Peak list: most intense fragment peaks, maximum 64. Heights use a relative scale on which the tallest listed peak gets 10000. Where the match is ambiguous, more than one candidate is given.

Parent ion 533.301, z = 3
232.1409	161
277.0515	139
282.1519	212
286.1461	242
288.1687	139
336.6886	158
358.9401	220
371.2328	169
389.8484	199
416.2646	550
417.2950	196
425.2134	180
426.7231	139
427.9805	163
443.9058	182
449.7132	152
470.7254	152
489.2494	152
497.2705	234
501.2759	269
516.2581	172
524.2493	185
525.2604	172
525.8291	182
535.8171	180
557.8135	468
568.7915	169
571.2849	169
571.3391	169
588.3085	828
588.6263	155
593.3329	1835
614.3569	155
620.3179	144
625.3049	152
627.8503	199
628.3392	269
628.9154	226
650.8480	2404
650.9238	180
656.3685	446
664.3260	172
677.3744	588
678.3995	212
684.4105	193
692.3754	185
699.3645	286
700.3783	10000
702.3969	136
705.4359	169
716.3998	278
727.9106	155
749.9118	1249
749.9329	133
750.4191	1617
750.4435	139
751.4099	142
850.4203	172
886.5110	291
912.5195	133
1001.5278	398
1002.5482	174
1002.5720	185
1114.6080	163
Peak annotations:
- 232.1409: y2 +GR
- 416.2646: y4 +LA
- 588.3085: y6 +GD
- 716.3998: y7 +K
- 886.5110: y9 +GL
- 1001.5278: y10 +S(fo)
- 501.2759: y10++
- 1114.6080: y11 +L
- 557.8135: y11++
- 593.3329: y12++ +A
- 650.8480: y13++ +D
- 700.3783: y14++ +V
- 749.9118: y15++ +V
- 286.1461: y3-NH3
- 571.2849: y6-NH3
- 699.3645: y7-NH3
- 751.4099: b8-H2O
- 750.4191: y15++ isotope
Candidate peptides:
1. VVVDALS(fo)GLKGDLAGR 90%
Calculated monoisotopic mass: 1596.8835 Da
Explained intensity: 71%
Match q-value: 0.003
Measured neutral mass: 1596.881 Da

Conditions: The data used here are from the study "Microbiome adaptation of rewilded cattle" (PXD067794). The sample was obtained from Bos taurus. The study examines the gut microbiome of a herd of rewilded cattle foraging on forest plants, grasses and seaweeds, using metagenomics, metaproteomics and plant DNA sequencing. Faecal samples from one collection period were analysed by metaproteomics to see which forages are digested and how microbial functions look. The sample: material: feces; setting: rewilded free-ranging herd, forest and coastal foraging; extract: microbial cell protein, in-gel tryptic digest. Peptides were produced with trypsin as the protease. Data were collected on timsTOF Pro.